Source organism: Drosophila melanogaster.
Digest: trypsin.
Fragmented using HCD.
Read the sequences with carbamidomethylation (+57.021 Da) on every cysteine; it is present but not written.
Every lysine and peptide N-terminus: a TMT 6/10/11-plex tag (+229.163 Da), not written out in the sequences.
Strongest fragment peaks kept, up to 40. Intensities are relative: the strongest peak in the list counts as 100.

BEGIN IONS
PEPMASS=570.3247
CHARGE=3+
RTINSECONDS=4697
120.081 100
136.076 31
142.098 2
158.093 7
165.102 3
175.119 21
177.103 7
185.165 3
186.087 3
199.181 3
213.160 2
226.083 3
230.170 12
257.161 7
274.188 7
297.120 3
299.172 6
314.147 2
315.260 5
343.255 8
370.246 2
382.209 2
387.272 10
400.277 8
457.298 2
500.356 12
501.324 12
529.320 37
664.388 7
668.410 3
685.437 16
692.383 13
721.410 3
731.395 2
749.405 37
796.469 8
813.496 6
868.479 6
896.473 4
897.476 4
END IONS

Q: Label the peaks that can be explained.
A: 120.081 is immonium F, 749.405 is b5, 529.320 is b3, 136.076 is immonium Y, 175.119 is y1, 685.437 is y6, 692.383 is b4, 500.356 is y4, 501.324 is a3, 230.170 is cleaved tag, 387.272 is y3, 796.469 is y7-NH3, 343.255 is b1, 400.277 is b2, 158.093 is y1-NH3, 257.161 is y2-NH3, 664.388 is a4, 274.188 is y2, 868.479 is a6, 299.172 is NAL internal, 813.496 is y7, 315.260 is a1, 897.476 is b6 iso1, 896.473 is b6, 186.087 is NA internal, 721.410 is a5, 185.165 is IV-CO internal, 668.410 is y6-NH3, 370.246 is y3-NH3, 314.147 is QNA internal, 213.160 is IV internal, 731.395 is b5-H2O

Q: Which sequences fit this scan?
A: LGEYGFQNALIVR, probability 99%

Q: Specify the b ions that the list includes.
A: b1, b2, b3, b4, b5 and b6.